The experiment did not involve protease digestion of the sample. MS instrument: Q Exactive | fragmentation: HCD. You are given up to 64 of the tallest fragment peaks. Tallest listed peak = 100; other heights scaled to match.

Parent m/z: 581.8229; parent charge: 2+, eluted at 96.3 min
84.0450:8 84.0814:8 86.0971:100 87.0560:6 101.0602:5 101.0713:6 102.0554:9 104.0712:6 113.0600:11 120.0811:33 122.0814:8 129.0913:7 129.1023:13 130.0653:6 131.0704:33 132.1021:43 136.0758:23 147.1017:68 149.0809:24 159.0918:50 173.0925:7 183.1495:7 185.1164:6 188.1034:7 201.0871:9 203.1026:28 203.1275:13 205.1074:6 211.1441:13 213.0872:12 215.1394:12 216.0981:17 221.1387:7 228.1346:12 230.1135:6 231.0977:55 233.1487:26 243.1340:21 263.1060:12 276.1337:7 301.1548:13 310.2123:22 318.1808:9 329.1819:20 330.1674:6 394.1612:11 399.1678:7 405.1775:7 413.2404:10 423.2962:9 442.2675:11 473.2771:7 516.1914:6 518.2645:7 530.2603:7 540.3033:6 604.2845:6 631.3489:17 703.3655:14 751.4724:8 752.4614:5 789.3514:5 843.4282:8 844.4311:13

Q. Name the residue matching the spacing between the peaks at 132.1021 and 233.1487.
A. Spacing 101.0466 -> threonine (T), residue mass 101.0477.

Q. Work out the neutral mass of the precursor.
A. From (m/z − 1.00728) × 2 we get 1161.631 Da.

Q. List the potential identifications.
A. TEYPLVINTL
Certainty: near certain, 99%

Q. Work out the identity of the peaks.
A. immonium E-H2O (84.0450) | immonium L/I (86.0971) | immonium N (87.0560) | immonium E (102.0554) | y1 (132.1021) | immonium Y (136.0758) | a2 (203.1026) | b2-H2O (213.0872) | y2-H2O (215.1394) | b2 (231.0977) | y2 (233.1487) | int. PLV (310.2123) | y3-H2O (329.1819) | y3-NH3 (330.1674) | b3 (394.1612) | int. PLVI (423.2962) | y4-H2O (442.2675) | int. YPLV (473.2771) | b6 (703.3655) | y7-H2O (751.4724) | y7-NH3 (752.4614)
Probable co-eluting peptide: M(ox)EKLIPDWL/2 at m/z 580.81, with y2 (318.1808) | b3 (405.1775) | b4 (518.2645) | y4 (530.2603) | b5 (631.3489) | b7 (843.4282)